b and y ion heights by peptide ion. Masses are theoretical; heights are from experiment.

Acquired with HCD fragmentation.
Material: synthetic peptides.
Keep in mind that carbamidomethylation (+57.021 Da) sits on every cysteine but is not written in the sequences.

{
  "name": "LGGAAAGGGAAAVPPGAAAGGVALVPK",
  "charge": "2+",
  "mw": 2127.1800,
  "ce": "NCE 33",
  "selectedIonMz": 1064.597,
  "mz": [147.113,228.134,244.166,299.171,343.234,370.208,441.246,498.267,527.355,555.289,602.856,612.310,683.347,754.384,825.421,924.490,1010.599,1107.652,1204.705,1303.773,1374.810,1445.848],
  "intensity": [33,17,191,31,20,69,64,64,36,88,48,69,147,174,150,117,38,44,999,60,32,46],
  "label": ["y1","b3","y2","b4","y3","b5","b6","b7","y5","b8","y14(2+)","b9","b10","b11","b12","b13","y12","y13","y14","y15","y16","y17"]
}

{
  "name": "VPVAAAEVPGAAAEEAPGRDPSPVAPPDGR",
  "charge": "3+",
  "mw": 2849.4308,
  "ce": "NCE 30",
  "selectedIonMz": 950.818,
  "mz": [175.119,197.128,232.140,296.197,347.167,367.234,438.271,509.308,541.273,612.310,638.351,737.419,744.881,808.431,809.403,909.442,944.961,980.480,992.516,1008.990,1057.517,1107.051,1107.543,1171.572,1207.091,1242.609,1278.128,1327.662],
  "intensity": [38,217,376,97,22,136,105,95,136,43,285,138,50,26,54,27,35,19,298,43,999,217,242,177,256,215,240,87],
  "label": ["y1","b2","y2","b3","y3","b4","b5","b6","y5","y6","b7","b8","y15(2+)","y8","y16(2+)","y18(2+)","y19(2+)","y20(2+)","y10","y21(2+)","y22(2+)","y23(2+)","y11","y24(2+)","y25(2+)","y26(2+)","y27(2+)","y28(2+)"]
}

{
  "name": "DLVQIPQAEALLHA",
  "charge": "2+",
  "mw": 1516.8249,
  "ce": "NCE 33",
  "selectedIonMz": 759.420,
  "mz": [227.114,229.118,328.187,340.198,453.282,456.245,475.259,524.319,531.801,569.329,653.362,724.399,852.457,949.510,1062.594,1190.653],
  "intensity": [103,650,447,49,37,391,200,96,42,90,46,99,32,999,137,51],
  "label": ["y2","b2","b3","y3","y4","b4","y9(2+)","y5","y10(2+)","b5","y6","y7","y8","y9","y10","y11"]
}

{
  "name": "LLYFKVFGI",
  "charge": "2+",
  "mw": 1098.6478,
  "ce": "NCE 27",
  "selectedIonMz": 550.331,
  "mz": [132.102,189.123,227.175,336.192,390.239,435.260,437.247,493.789,563.355,710.424,764.471,873.487,968.560,986.571],
  "intensity": [54,81,467,23,31,19,83,33,169,333,25,999,39,115],
  "label": ["y1","y2","b2","y3","b3","y4","y7(2+)","y8(2+)","y5","y6","b6","y7","b8","y8"]
}

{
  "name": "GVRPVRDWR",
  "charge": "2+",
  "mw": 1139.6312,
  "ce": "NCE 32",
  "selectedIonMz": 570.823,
  "mz": [157.097,175.119,313.198,361.198,390.727,476.225,483.767,492.778,542.312,665.421,780.448,828.448,966.527,984.549],
  "intensity": [38,131,152,999,107,79,81,782,279,51,259,92,37,52],
  "label": ["b2","y1","b3","y2","b7(2+)","y3","b8(2+)","y7(2+)","y8(2+)","b6","b7","y6","b8","y7"]
}

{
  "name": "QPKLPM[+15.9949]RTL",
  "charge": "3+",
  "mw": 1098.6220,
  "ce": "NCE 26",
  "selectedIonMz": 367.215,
  "mz": [132.102,233.150,317.173,389.251,437.763,484.771,486.289,536.286,633.339,746.423],
  "intensity": [86,46,999,374,162,147,123,581,778,96],
  "label": ["y1","y2","y5(2+)","y3","y7(2+)","b8(2+)","y8(2+)","y4","y5","y6"]
}

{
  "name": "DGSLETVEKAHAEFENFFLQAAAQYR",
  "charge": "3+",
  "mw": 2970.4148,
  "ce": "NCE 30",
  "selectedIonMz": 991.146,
  "mz": [173.056,175.119,260.088,338.182,373.172,404.209,466.241,502.214,537.278,584.286,603.262,608.315,619.804,679.352,684.326,702.330,757.860,807.411,822.381,831.373,867.418,879.402,920.495,952.937,971.466,1026.471,1030.505,1067.563,1071.032,1083.013,1135.553,1167.564,1182.561,1185.087,1214.632,1235.611,1238.601,1300.132,1328.675,1367.644,1457.717,1604.786],
  "intensity": [64,180,454,165,114,17,174,125,426,100,119,572,60,870,389,63,90,999,161,72,61,312,940,231,64,128,128,726,70,59,89,90,55,87,246,157,62,110,229,61,83,75],
  "label": ["b2","y1","b3","y2","b4","y7(2+)","y3","b5","y4","b11(2+)","b6","y5","b12(2+)","y6","b13(2+)","b7","b14(2+)","y7","b15(2+)","b8","y14(2+)","b16(2+)","y8","b17(2+)","y16(2+)","b18(2+)","b10","y9","y18(2+)","b19(2+)","y19(2+)","b11","b21(2+)","y20(2+)","y10","y21(2+)","b12","y22(2+)","y11","b13","y12","y13"]
}

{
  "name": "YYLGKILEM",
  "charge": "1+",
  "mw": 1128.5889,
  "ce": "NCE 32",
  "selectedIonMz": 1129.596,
  "mz": [279.101,327.134,392.185,440.218,497.239,505.269,625.334,633.364,690.385,738.419,803.470,851.503,966.533,980.545],
  "intensity": [19,999,19,334,201,11,308,82,118,907,46,291,14,126],
  "label": ["y2","b2","y3","b3","b4","y4","b5","y5","y6","b6","y7","b7","y8","b8"]
}